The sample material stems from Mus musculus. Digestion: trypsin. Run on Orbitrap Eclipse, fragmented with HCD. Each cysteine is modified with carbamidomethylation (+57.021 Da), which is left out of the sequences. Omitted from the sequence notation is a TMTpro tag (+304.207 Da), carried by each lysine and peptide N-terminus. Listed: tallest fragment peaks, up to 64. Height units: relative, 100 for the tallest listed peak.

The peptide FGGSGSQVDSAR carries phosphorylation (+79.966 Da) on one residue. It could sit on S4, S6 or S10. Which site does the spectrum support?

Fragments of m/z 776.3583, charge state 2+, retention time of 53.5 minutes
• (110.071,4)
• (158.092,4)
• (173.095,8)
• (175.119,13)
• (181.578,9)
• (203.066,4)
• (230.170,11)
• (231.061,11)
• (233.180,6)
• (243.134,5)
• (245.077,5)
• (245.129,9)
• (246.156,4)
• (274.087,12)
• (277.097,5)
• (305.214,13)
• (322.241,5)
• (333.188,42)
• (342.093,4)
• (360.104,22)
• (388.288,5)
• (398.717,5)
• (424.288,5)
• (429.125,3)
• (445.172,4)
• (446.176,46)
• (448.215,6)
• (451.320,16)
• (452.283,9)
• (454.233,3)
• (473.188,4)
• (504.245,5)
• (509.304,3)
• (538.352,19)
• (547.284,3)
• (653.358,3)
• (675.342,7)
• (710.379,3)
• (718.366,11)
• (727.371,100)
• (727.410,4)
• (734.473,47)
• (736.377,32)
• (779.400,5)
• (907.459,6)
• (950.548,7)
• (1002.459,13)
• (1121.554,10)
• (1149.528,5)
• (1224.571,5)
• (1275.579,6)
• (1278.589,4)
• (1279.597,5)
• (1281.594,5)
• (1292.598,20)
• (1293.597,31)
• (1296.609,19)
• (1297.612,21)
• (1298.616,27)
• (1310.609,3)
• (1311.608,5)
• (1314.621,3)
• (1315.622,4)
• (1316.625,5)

Localized to S6: FGGSGS[+79.9663]QVDSAR. S6 fits b4 at 653.358 and b5 at 710.379; the alternative, S4, fails to. A modification at S6 accounts for y3 at 333.188, y4 at 448.215 and y6 at 675.342, whereas one at S10 does not.

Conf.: firm, 99%
Ion assignments: y1-NH3 = 158.092, y1 = 175.119, y2 = 246.156, whole tag = 305.214, y3 = 333.188, a1 = 424.288, y4 = 448.215, b1 = 452.283, b2 = 509.304, y5 = 547.284, b4 = 653.358, y6 = 675.342, b5 = 710.379, p-H3PO4²⁺ = 727.371, b6-H3PO4 = 779.400, b7-H3PO4 = 907.459, y11-H3PO4 = 1002.459, b9-H3PO4 = 1121.554